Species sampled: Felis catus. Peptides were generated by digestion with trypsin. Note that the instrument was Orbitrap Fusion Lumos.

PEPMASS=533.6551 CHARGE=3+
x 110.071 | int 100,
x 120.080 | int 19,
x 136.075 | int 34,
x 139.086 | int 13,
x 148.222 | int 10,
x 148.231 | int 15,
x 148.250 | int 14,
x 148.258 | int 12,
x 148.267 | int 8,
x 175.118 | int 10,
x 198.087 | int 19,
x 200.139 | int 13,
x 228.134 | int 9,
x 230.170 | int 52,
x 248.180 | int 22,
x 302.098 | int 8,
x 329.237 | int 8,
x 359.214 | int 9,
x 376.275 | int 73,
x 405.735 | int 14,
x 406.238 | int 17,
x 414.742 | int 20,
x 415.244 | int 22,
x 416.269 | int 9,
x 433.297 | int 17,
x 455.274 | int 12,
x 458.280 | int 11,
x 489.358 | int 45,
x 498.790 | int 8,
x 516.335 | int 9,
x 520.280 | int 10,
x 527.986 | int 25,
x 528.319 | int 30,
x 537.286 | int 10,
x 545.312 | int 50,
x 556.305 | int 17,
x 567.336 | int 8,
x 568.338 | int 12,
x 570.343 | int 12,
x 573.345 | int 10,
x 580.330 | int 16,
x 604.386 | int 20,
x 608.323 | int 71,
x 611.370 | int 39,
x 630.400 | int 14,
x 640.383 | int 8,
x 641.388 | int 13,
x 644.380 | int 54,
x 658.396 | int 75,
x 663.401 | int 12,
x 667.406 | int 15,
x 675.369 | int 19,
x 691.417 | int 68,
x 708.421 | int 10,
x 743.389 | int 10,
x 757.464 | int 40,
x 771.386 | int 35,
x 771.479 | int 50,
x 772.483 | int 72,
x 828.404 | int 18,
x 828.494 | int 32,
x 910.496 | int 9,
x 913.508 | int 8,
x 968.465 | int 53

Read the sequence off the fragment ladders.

For the precursor at m/z 533.6551 in charge state 3+, the neutral mass is 1597.943 Da.

Stepping through the y ions from the C-terminus, beginning from water plus a proton (19.018):
y1 376.275: +357.257 = K(+229.16)
y2 489.358: +113.083 = L/I
y3 604.386: +115.028 = D
y4 691.417: +87.031 = S
Last y ion to whole peptide (MH+): 907.53 = an unread stretch

b fragments, read from the N-terminus, starting with one proton (1.007):
b1 329.237: +328.230 = V with the terminal +229.16
b2 458.280: +129.043 = E
b3 545.312: +87.032 = S
b4 658.396: +113.084 = L/I
b5 771.479: +113.083 = L/I

The complement of y 691.417 lies 137.06 from b 771.479: H

Result: [+229.1629]-VESIIHSDLK[+229.1629], 1597.945 Da (calculated). Telling L from I takes more than these masses.

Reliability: 0.99
Marked peaks: 110.071 [immonium H]; 230.170 [cleaved tag]; 329.237 [b1]; 376.275 [y1]; 405.735 [y5-H2O^2]; 414.742 [y5^2]; 458.280 [b2]; 489.358 [y2]; 545.312 [b3]; 604.386 [y3]; 630.400 [a4]; 640.383 [b4-H2O]; 658.396 [b4]; 691.417 [y4]; 771.479 [b5]